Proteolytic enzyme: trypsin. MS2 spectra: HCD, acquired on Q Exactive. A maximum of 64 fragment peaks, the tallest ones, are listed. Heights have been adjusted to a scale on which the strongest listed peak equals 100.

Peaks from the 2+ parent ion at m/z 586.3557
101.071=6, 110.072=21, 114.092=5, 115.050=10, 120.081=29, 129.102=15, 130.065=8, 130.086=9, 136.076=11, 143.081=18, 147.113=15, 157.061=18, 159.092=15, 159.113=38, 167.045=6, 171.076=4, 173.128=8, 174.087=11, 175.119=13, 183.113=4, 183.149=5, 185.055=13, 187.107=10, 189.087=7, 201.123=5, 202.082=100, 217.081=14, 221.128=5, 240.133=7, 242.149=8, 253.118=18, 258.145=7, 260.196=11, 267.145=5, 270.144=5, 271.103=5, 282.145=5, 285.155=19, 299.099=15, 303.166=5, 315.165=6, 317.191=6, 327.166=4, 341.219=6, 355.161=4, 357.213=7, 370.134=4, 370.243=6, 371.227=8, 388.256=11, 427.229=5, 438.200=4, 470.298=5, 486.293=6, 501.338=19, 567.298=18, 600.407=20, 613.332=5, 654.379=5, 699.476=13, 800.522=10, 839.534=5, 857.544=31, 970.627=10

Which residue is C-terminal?
The residue is lysine (K).

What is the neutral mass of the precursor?
With 1.00728 as the proton mass, (m/z − 1.00728) × 2 = 1170.697 Da.

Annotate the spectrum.
- 147.113: y1 +K
- 260.196: y2 +L
- 388.256: y3 +Q
- 501.338: y4 +L
- 600.407: y5 +V
- 699.476: y6 +V
- 800.522: y7 +T
- 857.544: y8 +G
- 970.627: y9 +L
- 202.082: b2 +SN
- 315.165: b3 +L
- 129.102: y1-H2O
- 130.086: y1-NH3
- 370.243: y3-H2O
- 371.227: y3-NH3
- 839.534: y8-H2O
- 185.055: b2-NH3
- 355.161: b4-NH3
- 174.087: a2
- 240.133: GTV-H2O internal
- 258.145: GTV internal
- 285.155: NLG internal
- 341.219: VLQ internal
- 357.213: GTVV internal
- 101.071: Imm-Q

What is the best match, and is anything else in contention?
SNLGTVVLQLK
Certainty: 0.99
Other possibilities: -

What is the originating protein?
ATP-dependent RNA helicase DHX15 homolog (Dhx15, Q7K3M5), residues 438 to 448.

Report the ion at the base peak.
At m/z 202.082: b2, corresponding to the first 2 residues (SN), charge 1+.

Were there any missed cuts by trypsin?
None were missed.

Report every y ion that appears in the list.
y1, y2, y3, y4, y5, y6, y7, y8 and y9.